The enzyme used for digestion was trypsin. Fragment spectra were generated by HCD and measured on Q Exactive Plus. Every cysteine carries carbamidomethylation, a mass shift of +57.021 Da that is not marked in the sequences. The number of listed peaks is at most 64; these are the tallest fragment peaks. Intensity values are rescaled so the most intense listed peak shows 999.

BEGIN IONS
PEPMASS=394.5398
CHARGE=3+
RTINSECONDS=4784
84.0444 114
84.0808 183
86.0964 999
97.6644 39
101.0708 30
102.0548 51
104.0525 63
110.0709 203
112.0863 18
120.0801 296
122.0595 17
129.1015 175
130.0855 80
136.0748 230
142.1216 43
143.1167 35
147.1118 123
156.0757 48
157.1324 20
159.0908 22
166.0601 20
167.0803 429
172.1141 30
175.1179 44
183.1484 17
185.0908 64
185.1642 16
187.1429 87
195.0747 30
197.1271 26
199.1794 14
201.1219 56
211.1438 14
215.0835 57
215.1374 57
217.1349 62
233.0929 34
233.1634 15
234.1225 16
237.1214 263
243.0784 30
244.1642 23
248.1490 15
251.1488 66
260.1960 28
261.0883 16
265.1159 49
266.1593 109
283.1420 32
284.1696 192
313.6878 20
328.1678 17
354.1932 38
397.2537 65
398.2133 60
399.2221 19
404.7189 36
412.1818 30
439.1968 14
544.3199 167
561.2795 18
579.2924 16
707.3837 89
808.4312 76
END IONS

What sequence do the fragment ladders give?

Precursor m/z 394.5398 at 3+ works out to 1180.598 Da neutral mass.

y series | from C-terminus | start H2O + H+ (19.018):
y1 147.1118: +128.0940 = K
y2 284.1696: +137.0578 = H
y3 397.2537: +113.0841 = L/I
y4 544.3199: +147.0662 = F
y5 707.3837: +163.0638 = Y
y6 808.4312: +101.0475 = T
Final y -> MH+: 373.17 = a gap of unknown composition

So far the sequence reads <373.17>TYFLHK, with masses in place of the unread parts. Leu and Ile weigh the same, so both are written L.

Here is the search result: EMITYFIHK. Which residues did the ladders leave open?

EMI weighs 373.167, for the gap of 373.17.
The peptide's calculated mass is 1180.595 Da.

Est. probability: 99%
Explained peaks:
  86.0964 L/I immonium
  120.0801 F immonium
  237.1214 int TY-CO
  136.0748 Y immonium
  110.0709 H immonium
  284.1696 y2
  84.0808 K-NH3 immonium
  129.1015 y1-H2O
  544.3199 y4
  147.1118 y1
  84.0444 E-H2O immonium
  266.1593 y2-H2O
  707.3837 y5
  187.1429 int IT-CO
  130.0855 y1-NH3
  808.4312 y6
  251.1488 int IH
  397.2537 y3
  104.0525 M immonium
  398.2133 int FIH
  215.1374 int IT
  102.0548 a1
  265.1159 int TY
  354.1932 y5²⁺
  404.7189 y6²⁺
  233.0929 a2
  243.0784 b2-H2O
  412.1818 int TYF
  197.1271 int IT-H2O
  561.2795 int YFIH
  261.0883 b2